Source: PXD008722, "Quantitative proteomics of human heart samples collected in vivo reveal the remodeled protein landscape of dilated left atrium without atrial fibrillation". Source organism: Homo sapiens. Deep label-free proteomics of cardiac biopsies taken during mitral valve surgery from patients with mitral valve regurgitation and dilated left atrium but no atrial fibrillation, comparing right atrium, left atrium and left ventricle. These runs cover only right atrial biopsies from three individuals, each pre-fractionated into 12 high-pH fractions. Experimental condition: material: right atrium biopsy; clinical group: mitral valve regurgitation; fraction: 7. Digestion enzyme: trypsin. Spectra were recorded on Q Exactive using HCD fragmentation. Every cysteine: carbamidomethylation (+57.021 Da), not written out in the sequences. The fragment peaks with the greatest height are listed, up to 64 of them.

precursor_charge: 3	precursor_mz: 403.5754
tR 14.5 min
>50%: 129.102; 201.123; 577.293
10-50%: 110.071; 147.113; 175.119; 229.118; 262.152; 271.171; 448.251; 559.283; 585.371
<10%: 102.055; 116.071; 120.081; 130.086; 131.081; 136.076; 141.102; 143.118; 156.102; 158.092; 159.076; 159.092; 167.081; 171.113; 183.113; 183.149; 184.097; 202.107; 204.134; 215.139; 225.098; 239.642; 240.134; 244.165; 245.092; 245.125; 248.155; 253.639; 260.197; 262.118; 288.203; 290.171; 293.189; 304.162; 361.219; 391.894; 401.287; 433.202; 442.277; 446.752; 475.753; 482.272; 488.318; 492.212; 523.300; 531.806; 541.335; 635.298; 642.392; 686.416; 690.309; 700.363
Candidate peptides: {"KVASHTPSLLR": "99%"}
Modifications: none | Calculated monoisotopic mass: 1207.7037 Da | Precursor mass error: +0.5 ppm | Cleavages seen: 6 of 10 | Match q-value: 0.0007 | Measured neutral mass: 1207.704 Da | Order taken from the database: K1-H5
Fragment matches:
- 585.371: y5
- 175.119: y1
- 110.071: imm H
- 262.152: b5++
- 141.102: b3-H2O++
- 482.272: y9-H2O++
- 488.318: y4
- 293.189: y5++
- 531.806: y10-H2O++
- 686.416: y6
- 446.752: y8-H2O++
- 158.092: y1-NH3
- 523.300: b5
- 253.639: b5-NH3++
- 288.203: y2
- 304.162: b6-NH3++
- 401.287: y3